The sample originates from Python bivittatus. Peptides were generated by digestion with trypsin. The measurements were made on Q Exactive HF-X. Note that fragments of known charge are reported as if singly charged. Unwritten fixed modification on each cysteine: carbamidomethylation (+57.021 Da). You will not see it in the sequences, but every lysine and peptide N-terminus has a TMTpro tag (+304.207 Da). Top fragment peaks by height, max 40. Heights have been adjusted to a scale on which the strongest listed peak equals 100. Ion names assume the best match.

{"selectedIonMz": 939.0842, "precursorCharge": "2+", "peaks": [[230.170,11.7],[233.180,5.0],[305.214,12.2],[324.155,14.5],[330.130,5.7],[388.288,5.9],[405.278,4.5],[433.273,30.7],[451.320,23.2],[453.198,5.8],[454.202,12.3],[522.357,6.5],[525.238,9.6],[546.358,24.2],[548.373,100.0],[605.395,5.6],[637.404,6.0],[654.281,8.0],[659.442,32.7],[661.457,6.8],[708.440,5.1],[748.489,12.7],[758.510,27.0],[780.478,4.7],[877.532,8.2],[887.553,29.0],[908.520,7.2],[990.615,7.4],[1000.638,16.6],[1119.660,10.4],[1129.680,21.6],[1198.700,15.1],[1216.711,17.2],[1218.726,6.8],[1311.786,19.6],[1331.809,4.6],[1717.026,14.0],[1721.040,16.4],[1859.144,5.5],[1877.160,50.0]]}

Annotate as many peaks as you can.
451.320 y1
548.373 y2
661.457 y3
748.489 y4
877.532 y5
990.615 y6
1119.660 y7
1218.726 y8
1331.809 y9
433.273 b1
546.358 b2
659.442 b3
758.510 b4
887.553 b5
1000.638 b6
1129.680 b7
1216.711 b8
1198.700 b8-H2O
1311.786 b9-H2O
405.278 a1
1877.160 precursor
305.214 intact tag

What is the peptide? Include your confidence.
QLLVELESLPK
Confidence in the match: 99%
Lower-ranked matches: none

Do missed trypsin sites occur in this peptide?
Missed cleavages: none.

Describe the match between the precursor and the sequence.
Theoretical m/z 939.0838; mass error +0.4 ppm.

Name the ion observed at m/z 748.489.
For m/z 748.489, the assignment is y4: the last 4 residues (SLPK), charge 1+.

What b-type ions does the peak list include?
b1, b2, b3, b4, b5, b6, b7 and b8.